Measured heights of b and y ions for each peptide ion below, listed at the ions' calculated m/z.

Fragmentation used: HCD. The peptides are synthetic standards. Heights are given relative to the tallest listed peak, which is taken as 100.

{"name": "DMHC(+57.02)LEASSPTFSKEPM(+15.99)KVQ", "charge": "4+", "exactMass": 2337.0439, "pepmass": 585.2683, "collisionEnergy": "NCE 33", "m_z": [147.076,246.145,247.075,309.668,374.240,384.134,393.649,429.168,436.560,438.236,465.571,472.684,481.752,544.164,555.287,605.810,618.328,654.337,657.248,697.853,741.369,747.371,776.887,786.291,857.328,944.360,962.498], "ab": [100,13,1,8,5,13,6,3,31,3,1,3,10,17,16,18,20,32,13,5,3,6,3,18,8,3,4], "ion": ["y1","y2","b2","y5^2+","y3","b3","b6^2+","b7^2+","y11^3+","y7^2+","y12^3+","b8^2+","y8^2+","b4","y9^2+","y10^2+","y5","y11^2+","b5","y12^2+","y13^2+","y6","y14^2+","b6","b7","b8","y8"]}

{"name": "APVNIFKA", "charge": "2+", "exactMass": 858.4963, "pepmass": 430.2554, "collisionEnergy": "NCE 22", "m_z": [169.097,218.150,268.166,346.211,365.218,382.208,385.732,394.737,478.302,495.293,592.345,642.361,691.414,770.456,788.466], "ab": [14,6,5,3,8,3,5,100,4,6,20,11,28,1,10], "ion": ["b2","y2","b3","y6^2+","y3","b4","b7^2+","y7^2+","y4","b5","y5","b6","y6","b7","y7"]}

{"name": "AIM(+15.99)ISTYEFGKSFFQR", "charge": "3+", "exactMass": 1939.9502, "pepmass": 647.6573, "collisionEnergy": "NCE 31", "m_z": [175.119,185.128,332.164,406.724,435.235,450.246,508.769,573.291,597.314,629.313,654.822,684.346,705.346,748.862,805.404,812.441,869.463,878.922,1016.531,1145.574,1496.717], "ab": [18,35,40,4,4,5,10,13,10,5,9,28,22,100,57,8,27,46,21,13,7], "ion": ["y1","b2","b3","y6^2+","y7^2+","y3","y8^2+","y9^2+","y4","b11^2+","y10^2+","y5","y11^2+","y12^2+","y13^2+","y6","y7","y14^2+","y8","y9","y12"]}

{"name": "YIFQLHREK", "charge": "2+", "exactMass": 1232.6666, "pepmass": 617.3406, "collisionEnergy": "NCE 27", "m_z": [147.113,276.155,277.155,405.733,424.223,432.257,479.267,479.767,535.809,544.288,552.282,569.315,665.366,682.399,802.425,810.458,957.526,958.526,1070.611,1087.568], "ab": [13,2,37,5,7,22,100,41,22,13,12,41,5,31,6,28,66,31,2,5], "ion": ["y1","y2","b2","y6^2+","b3","y3","y7^2+","b7^2+","y8^2+","b8^2+","b4","y4","b5","y5","b6","y6","y7","b7","y8","b8"]}

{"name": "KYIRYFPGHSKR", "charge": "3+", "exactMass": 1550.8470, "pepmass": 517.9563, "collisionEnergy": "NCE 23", "m_z": [175.119,264.156,341.193,362.711,390.246,414.727,436.245,484.771,513.282,527.305,574.310,581.811,584.326,625.327,630.852,681.379,689.375,712.383,871.482,1025.557], "ab": [21,14,36,3,15,3,32,10,8,7,4,17,14,2,28,29,24,100,8,3], "ion": ["y1","y4^2+","y6^2+","b5^2+","y3","y7^2+","b6^2+","b7^2+","b8^2+","y4","y9^2+","b9^2+","y5","b10^2+","y10^2+","y6","b11^2+","y11^2+","b6","b8"]}

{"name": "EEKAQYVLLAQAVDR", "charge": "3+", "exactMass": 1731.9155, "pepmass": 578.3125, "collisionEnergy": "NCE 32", "m_z": [175.119,195.111,259.092,290.146,294.659,330.177,375.177,386.719,387.187,389.214,424.711,458.225,460.251,481.253,537.795,586.283,588.310,659.347,672.862,737.922,749.346,772.431,848.415,885.515,961.499,984.584,1074.583,1145.620], "ab": [21,1,1,7,3,2,5,2,1,20,10,2,44,7,2,6,56,100,1,1,22,59,22,38,23,3,3,1], "ion": ["y1","y3^2+","b2","y2","y5^2+","y6^2+","b6^2+","y7^2+","b3","y3","b7^2+","b4","y4","b8^2+","b9^2+","b5","y5","y6","b12^2+","y13^2+","b6","y7","b7","y8","b8","y9","b9","b10"]}

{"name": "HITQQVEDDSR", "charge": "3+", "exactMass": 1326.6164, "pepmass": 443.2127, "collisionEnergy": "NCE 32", "m_z": [175.119,240.632,251.150,262.151,304.661,352.198,377.178,480.257,492.205,608.315,621.247,720.316], "ab": [16,12,47,100,6,17,32,44,36,47,98,29], "ion": ["y1","b4^2+","b2","y2","b5^2+","b3","y3","b4","y4","b5","y5","y6"]}

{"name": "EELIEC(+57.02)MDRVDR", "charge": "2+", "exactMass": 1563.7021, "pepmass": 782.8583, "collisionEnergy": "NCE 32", "m_z": [175.119,259.092,290.146,372.177,389.214,476.210,485.261,540.732,545.315,597.274,614.303,653.816,718.337,791.383,951.414,1020.401,1080.456,1176.502,1390.598], "ab": [100,53,6,41,10,35,9,6,21,11,4,46,25,2,3,12,3,18,48], "ion": ["y1","b2","y2","b3","y3","y7^2+","b4","y8^2+","y4","y9^2+","b5","y10^2+","y11^2+","y6","y7","b8","y8","b9","b11"]}

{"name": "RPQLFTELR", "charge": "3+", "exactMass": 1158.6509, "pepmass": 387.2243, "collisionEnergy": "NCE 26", "m_z": [175.119,191.614,248.156,254.161,259.650,288.203,321.690,333.184,372.214,382.220,417.246,436.735,495.304,518.293,642.372,665.362,743.420,778.446], "ab": [15,11,2,42,5,47,2,3,2,80,30,2,86,100,11,37,1,4], "ion": ["y1","b3^2+","b4^2+","b2","y4^2+","y2","b5^2+","y5^2+","b6^2+","b3","y3","b7^2+","b4","y4","b5","y5","b6","y6"]}

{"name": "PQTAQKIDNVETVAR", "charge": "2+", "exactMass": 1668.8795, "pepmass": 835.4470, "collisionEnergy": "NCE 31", "m_z": [175.119,226.119,246.156,327.166,345.224,398.203,446.272,526.262,572.820,575.315,654.357,672.367,674.383,722.891,767.441,788.426,882.468,903.453,1016.537,1144.632,1272.691,1343.728,1444.775], "ab": [29,85,15,56,8,37,26,30,9,18,33,7,10,33,15,70,16,87,100,72,34,29,42], "ion": ["y1","b2","y2","b3","y3","b4","y4","b5","y10^2+","y5","b6","y12^2+","y6","y13^2+","b7","y7","b8","y8","y9","y10","y11","y12","y13"]}

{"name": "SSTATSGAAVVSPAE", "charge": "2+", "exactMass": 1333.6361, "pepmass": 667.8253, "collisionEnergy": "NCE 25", "m_z": [148.060,219.098,276.119,316.150,347.156,403.182,448.204,502.251,592.257,601.319,663.294,672.356,734.332,800.415,833.400,887.447,932.468,988.495,1019.500,1116.553,1187.590], "ab": [18,10,2,100,2,65,4,9,2,15,6,5,12,2,15,4,11,3,10,2,2], "ion": ["y1","y2","b3","y3","b4","y4","b5","y5","b7","y6","b8","y7","b9","y9","b10","y10","b11","y11","b12","b13","b14"]}

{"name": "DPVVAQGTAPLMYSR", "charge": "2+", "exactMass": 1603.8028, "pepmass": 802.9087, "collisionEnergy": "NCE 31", "m_z": [175.119,213.087,262.151,312.155,411.224,425.214,482.261,556.255,562.282,610.320,667.341,669.339,745.395,766.392,768.389,837.429,839.426,938.476,995.498,1123.556,1194.594,1293.662,1392.730], "ab": [4,22,5,100,39,7,24,4,1,6,4,2,1,34,2,17,2,17,71,49,100,36,4], "ion": ["y1","b2","y2","b3","b4","y3","b5","y4","y10^2+","b6","b7","y5","y14^2+","y6","b8","y7","b9","y8","y9","y10","y11","y12","y13"]}

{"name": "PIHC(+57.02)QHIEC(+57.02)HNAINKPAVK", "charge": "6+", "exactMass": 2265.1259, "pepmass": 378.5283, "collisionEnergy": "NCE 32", "m_z": [147.113,174.605,207.639,211.144,246.181,258.455,317.218,328.708,339.164,348.203,385.250,387.179,414.271,420.769,438.194,443.721,476.208,499.887,508.234,508.243,542.366,588.258,636.292,656.409,656.787,713.809,749.327,769.493,773.351,1015.478], "ab": [54,16,46,12,39,7,39,17,3,12,6,22,100,4,13,4,42,21,13,13,12,7,8,25,11,4,4,3,9,2], "ion": ["y1","b3^2+","y4^2+","b2","y2","b6^3+","y3","y6^2+","b8^3+","b3","y7^2+","b6^2+","y4","y8^2+","b10^3+","b7^2+","b11^3+","b12^3+","b4","b8^2+","y5","b9^2+","b5","y6","b10^2+","b11^2+","b12^2+","y7","b6","b8"]}

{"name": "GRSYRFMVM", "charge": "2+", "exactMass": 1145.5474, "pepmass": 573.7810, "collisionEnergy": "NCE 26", "m_z": [150.058,214.130,249.127,310.667,384.201,449.721,499.255,545.270,846.400,933.432], "ab": [61,19,40,18,12,27,100,16,11,56], "ion": ["y1","b2","y2","b5^2+","b6^2+","b7^2+","b8^2+","y8^2+","y6","y7"]}